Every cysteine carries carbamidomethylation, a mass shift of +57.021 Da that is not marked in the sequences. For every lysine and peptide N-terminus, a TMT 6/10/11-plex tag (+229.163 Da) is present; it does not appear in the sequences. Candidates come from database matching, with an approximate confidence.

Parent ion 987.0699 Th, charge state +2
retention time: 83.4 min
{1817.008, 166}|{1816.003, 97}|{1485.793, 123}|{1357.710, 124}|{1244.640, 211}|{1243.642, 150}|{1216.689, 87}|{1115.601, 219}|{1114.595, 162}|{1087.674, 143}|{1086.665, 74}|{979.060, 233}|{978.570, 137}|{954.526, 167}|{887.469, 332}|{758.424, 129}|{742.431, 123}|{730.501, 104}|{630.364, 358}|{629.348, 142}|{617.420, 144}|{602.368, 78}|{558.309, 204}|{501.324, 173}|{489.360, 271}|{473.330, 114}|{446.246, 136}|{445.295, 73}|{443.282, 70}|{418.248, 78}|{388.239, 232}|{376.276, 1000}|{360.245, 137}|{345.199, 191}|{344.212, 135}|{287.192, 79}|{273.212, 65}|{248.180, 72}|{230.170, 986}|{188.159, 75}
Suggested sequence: GTLEQEVQELQLK [99%]
Modified residues: only the fixed ones; Chemical formula: C81[13C]8H151N19[15N]2O28; Calculated monoisotopic mass: 1972.1247 Da; Error: +0.3 ppm; Explained intensity: 65%
Annotation: 376.276 y1, 230.170 intact tag, 630.364 b4, 887.469 b6, 489.360 y2, 388.239 b2, 1115.601 b8 13C, 1244.640 b9 13C, 501.324 b3, 1114.595 b8, 1243.642 b9, 617.420 y3, 360.245 a2, 758.424 b5, 473.330 a3, 730.501 y4, 287.192 b1, 602.368 a4, 1086.665 y7

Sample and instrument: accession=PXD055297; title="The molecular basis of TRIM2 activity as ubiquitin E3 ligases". The study's record names Homo sapiens and Mus musculus. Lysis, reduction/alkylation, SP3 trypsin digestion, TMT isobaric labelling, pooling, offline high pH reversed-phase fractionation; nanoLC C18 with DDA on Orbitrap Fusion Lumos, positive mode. Sample conditions: method: TMT isobaric labelling, high pH reversed-phase fractionation, nanoLC-MS/MS DDA; fraction: fraction 10. Digestion of the proteins employed trypsin. Dissociation method: HCD.